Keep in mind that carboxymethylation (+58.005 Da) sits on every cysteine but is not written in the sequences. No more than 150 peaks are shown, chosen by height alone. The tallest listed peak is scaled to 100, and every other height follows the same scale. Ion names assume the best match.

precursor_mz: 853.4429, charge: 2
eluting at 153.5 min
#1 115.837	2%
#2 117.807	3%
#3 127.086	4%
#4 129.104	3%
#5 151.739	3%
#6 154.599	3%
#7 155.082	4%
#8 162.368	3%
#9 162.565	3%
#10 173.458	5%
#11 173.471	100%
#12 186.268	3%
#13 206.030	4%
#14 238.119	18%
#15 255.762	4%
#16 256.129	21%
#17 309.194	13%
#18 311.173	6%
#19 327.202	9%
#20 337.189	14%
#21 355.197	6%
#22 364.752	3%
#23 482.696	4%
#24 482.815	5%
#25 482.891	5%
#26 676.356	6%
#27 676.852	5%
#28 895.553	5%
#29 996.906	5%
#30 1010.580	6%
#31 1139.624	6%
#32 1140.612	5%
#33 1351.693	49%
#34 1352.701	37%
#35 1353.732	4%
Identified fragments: 895.553 (y7), 1010.580 (y8), 1139.624 (y9), 1351.693 (y11), 676.356 (y11^2+), 155.082 (b2), 256.129 (b3), 355.197 (b4), 238.119 (b3-H2O), 337.189 (b4-H2O), 127.086 (a2), 676.852 (y11^2+ M+1), 1352.701 (y11 M+1)
Candidate: GPTVPDEDFFSLILR
Certainty: probable, 90%
Modified residues: none
Chemical formula: C79H120N18O24
Theoretical neutral mass: 1704.8723 Da
Error: -0.6 ppm
Share of listed intensity explained: 48%
Backbone bonds with an ion: 6 of 14
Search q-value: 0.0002
Taxon: Homo sapiens

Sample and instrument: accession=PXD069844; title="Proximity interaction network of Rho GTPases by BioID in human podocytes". Organism of origin: Homo sapiens. Conditions of this sample: material: immortalized podocytes, streptavidin pulldown; treatment: BioID bait Rac1; genotype: nucleotide-free mutant. Proteins were digested with trypsin. The mass spectrometer used for acquisition was Orbitrap Fusion.